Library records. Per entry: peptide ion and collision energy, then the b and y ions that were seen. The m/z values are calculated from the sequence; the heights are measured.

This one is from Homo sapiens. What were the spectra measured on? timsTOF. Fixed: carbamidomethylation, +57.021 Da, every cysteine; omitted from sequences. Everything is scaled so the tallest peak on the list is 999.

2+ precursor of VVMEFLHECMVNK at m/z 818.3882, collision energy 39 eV
261.156 952 y2
330.185 687 b3
360.224 359 y3
459.227 570 b4
491.265 336 y4
606.296 570 b5
651.295 617 y5
719.380 359 b6
780.338 656 y6
856.439 999 b7
917.397 679 y7
985.481 382 b8
1030.481 827 y8
1145.512 226 b9
1177.549 523 y9
1276.552 375 b10
1306.592 570 y10
1375.621 226 b11
1437.632 242 y11
1489.664 265 b12
1536.701 281 y12

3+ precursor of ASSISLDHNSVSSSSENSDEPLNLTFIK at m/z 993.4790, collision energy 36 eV
407.265 254 y3
473.292 421 y8^2
508.313 421 y4
537.813 525 y9^2
599.789 600 b12^2
621.397 554 y5
735.440 277 y6
794.858 687 b16^2
847.418 999 y15^2
848.524 537 y7
851.879 797 b17^2
890.934 849 y16^2
934.450 525 y17^2
945.577 312 y8
1012.469 849 b10
1017.430 439 b20^2
1074.619 225 y9
1111.538 300 b11
1189.646 335 y10
1198.570 531 b12
1236.062 491 b24^2
1276.678 179 y11
1286.586 150 b25^2
1310.622 306 y24^2
1606.796 433 y14

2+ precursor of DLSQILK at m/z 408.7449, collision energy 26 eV
260.197 492 y2
316.150 142 b3
373.281 195 y3
444.209 356 b4
501.340 167 y4
557.293 170 b5
588.372 999 y5
701.456 257 y6

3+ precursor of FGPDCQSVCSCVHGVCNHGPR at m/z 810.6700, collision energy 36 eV
417.177 431 b4
566.775 790 y10^2
577.208 575 b5
580.295 353 y5
690.306 927 y12^2
705.266 457 b6
770.322 692 y13^2
819.856 856 y14^2
839.394 209 y7
845.842 666 b15^2
863.372 836 y15^2
896.416 424 y8
927.401 600 y16^2
1007.417 999 y17^2
1033.474 340 y9
1051.408 548 b18^2
1064.930 888 y18^2
1132.543 327 y10
1141.967 699 y20^2
1539.636 470 y13

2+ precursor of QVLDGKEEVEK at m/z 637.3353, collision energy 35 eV
276.155 718 y2
341.218 393 b3
456.245 587 b4
504.266 418 y4
513.267 393 b5
633.309 599 y5
761.404 537 y6
818.425 456 y7
899.447 631 b8
933.452 262 y8
998.515 162 b9
1046.536 999 y9
1127.558 475 b10
1145.605 368 y10

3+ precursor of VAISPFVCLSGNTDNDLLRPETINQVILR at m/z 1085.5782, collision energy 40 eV
371.229 395 b4
615.350 395 b6
669.896 719 y11^2
714.419 611 b7
987.533 821 b9
1037.025 274 b19^2
1085.552 681 b20^2
1091.085 420 y19^2
1131.587 490 b11
1134.601 509 y20^2
1271.158 286 y22^2
1320.692 999 y23^2
1442.753 744 y25^2
1486.269 369 y26^2

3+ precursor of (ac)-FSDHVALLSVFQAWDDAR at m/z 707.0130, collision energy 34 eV
246.156 999 y2
314.640 894 b5^2
361.183 647 y3
367.167 753 y6^2
463.243 809 b8^2
476.210 802 y4
506.759 682 b9^2
529.204 408 b4
628.273 352 b5
662.289 514 y5
699.310 500 b6
729.375 767 b13^2
733.326 915 y6
812.394 676 b7
861.385 900 y7
925.478 331 b8
1008.453 605 y8
1012.510 520 b9
1111.578 253 b10
1194.554 352 y10
1258.647 246 b11

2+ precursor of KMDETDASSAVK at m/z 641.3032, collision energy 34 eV
246.181 450 y2
317.218 157 y3
375.170 789 b3
404.250 185 y4
491.282 292 y5
504.212 227 b4
562.320 769 y6
605.260 445 b5
677.346 215 y7
720.287 120 b6
778.394 245 y8
791.324 407 b7
878.356 335 b8
907.437 584 y9
965.388 282 b9
1022.464 981 y10
1036.425 330 b10
1135.494 310 b11
1153.504 999 y11

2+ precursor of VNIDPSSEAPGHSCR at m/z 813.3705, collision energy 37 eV
422.182 297 y3
442.230 553 b4
616.262 371 y5
626.314 396 b6
713.315 999 y6
713.346 644 b7
784.352 982 y7
913.426 371 b9
1184.511 553 y11
1299.538 809 y12
1412.622 421 y13

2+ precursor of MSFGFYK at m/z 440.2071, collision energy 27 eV
219.080 851 b2
310.176 443 y2
457.245 225 y3
514.266 639 y4
661.334 420 y5
748.366 999 y6